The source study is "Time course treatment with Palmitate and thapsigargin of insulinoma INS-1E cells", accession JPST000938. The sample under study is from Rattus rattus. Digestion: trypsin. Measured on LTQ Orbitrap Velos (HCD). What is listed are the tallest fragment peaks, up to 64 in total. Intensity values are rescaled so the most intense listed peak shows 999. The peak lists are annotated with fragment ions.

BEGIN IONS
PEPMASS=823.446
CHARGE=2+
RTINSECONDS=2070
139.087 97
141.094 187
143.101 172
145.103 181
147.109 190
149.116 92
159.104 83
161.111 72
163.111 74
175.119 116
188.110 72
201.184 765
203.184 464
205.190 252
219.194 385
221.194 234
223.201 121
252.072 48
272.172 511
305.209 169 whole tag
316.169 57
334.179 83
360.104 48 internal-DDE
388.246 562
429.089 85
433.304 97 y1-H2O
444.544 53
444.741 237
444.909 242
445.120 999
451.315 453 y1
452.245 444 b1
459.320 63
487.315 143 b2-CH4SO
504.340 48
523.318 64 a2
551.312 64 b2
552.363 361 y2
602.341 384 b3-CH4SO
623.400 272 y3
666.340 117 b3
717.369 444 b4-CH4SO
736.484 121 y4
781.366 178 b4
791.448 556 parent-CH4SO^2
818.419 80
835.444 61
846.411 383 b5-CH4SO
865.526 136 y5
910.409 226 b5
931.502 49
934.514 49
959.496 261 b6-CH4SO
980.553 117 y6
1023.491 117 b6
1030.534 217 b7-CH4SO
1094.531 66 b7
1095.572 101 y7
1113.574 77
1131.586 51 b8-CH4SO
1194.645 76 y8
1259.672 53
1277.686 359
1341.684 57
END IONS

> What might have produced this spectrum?
(+304.21)-M(+15.99)VDDELATK(+304.21) (prob. 99%)

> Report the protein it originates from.
Ac1164 (Pdhx, Q7TQ85, Rattus norvegicus), residues 515 to 523.